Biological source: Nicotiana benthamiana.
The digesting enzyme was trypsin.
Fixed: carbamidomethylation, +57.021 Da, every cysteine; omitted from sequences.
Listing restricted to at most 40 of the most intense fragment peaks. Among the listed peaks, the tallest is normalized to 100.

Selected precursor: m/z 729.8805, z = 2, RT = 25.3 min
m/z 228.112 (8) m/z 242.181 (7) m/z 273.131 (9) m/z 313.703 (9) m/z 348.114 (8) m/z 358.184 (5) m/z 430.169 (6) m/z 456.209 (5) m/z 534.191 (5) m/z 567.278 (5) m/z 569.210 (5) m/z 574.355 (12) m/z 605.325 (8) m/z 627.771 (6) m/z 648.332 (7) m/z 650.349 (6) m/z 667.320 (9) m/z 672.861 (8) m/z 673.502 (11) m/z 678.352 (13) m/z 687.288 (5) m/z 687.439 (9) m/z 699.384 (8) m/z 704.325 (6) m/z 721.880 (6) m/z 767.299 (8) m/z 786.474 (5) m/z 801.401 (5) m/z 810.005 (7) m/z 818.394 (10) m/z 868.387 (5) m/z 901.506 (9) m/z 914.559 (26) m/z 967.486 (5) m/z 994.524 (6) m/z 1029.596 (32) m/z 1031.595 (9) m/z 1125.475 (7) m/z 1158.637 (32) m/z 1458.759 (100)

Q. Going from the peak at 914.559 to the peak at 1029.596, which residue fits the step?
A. The difference is 115.037, which corresponds to asparagine (N) with deamidation, residue mass 115.027.

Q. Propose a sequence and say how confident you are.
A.
* NWEN(deam)GLGLGEIKK (99%)

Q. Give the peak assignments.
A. 273.131 a2; 430.169 b3; 574.355 y5; 672.861 y12 2+; 687.439 y6; 868.387 b8-NH3; 914.559 y9; 1029.596 y10; 1158.637 y11; 1458.759 precursor